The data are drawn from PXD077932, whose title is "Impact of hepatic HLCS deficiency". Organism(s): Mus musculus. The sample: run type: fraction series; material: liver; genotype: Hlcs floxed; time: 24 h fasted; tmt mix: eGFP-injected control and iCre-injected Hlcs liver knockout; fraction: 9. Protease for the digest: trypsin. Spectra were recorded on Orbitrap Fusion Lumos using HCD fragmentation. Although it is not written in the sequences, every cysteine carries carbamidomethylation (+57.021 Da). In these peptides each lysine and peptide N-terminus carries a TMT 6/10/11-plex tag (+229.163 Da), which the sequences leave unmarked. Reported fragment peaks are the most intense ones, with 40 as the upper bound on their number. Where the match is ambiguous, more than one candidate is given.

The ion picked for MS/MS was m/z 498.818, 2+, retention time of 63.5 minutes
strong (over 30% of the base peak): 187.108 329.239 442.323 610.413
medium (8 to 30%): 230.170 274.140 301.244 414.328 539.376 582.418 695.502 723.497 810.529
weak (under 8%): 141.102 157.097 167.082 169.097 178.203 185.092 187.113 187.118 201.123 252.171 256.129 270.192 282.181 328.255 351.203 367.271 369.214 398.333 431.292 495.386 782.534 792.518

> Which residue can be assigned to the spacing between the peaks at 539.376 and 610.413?
Gap 71.037: alanine (A), residue mass 71.037.

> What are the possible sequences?
VLPALSPA
ID confidence: high

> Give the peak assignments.
187.11 y2 +PA, 274.14 y3 +S, 329.24 b1 +V, 442.32 b2 +L, 539.38 b3 +P, 610.41 b4 +A, 723.50 b5 +L, 810.53 b6 +S, 169.10 y2-H2O, 256.13 y3-H2O, 369.21 y4-H2O, 792.52 b6-H2O, 301.24 a1, 414.33 a2, 582.42 a4, 695.50 a5, 782.53 a6, 157.10 int SP-CO, 167.08 int SP-H2O, 185.09 int SP, 201.12 int LS, 282.18 int LPA, 230.17 cleaved tag

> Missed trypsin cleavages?
No.